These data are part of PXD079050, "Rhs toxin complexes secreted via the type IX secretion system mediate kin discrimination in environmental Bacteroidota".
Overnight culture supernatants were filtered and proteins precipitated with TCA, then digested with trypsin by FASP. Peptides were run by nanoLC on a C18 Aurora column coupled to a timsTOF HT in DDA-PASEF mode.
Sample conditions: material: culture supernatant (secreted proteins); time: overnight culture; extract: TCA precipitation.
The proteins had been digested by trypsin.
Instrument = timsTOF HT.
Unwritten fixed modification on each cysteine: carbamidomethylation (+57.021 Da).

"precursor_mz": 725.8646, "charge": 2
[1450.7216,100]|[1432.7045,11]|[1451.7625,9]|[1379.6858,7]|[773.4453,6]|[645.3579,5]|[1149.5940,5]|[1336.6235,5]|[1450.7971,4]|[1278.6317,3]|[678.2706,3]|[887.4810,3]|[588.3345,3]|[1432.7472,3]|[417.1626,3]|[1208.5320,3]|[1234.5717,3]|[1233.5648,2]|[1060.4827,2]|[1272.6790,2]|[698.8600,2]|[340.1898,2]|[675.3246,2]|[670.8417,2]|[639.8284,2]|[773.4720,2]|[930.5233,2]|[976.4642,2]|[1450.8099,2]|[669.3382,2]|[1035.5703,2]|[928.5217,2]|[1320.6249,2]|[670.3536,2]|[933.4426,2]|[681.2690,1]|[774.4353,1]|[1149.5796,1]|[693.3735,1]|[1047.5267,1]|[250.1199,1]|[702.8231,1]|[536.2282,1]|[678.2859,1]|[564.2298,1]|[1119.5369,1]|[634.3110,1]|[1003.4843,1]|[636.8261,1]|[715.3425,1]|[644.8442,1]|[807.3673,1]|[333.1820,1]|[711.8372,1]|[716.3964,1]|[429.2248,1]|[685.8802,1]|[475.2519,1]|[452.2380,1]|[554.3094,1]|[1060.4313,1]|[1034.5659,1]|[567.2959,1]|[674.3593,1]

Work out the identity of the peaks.
333.1820	y3 +DAK
475.2519	y5 +AA
588.3345	y6 +L
645.3579	y7 +G
773.4453	y8 +K
887.4810	y9 +N
1034.5659	y10 +F
1149.5940	y11 +N(+0.98)
1278.6317	y12 +E
639.8284	y12++
1379.6858	y13 +T
417.1626	b4
564.2298	b5 +F
678.2706	b6 +N
976.4642	b9 +KGL
1047.5267	b10 +A
1233.5648	b12 +AD
1450.7216	precursor
1234.5717	b12 iso1

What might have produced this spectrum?
* ATEN(+0.98)FNKGLAADAK (prob. 99%)

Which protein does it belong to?
Tetratricopeptide repeat protein (D1631_17585, A0A3M7TKP4), residues 80 to 93 (not unique: other genes encoding it, 1).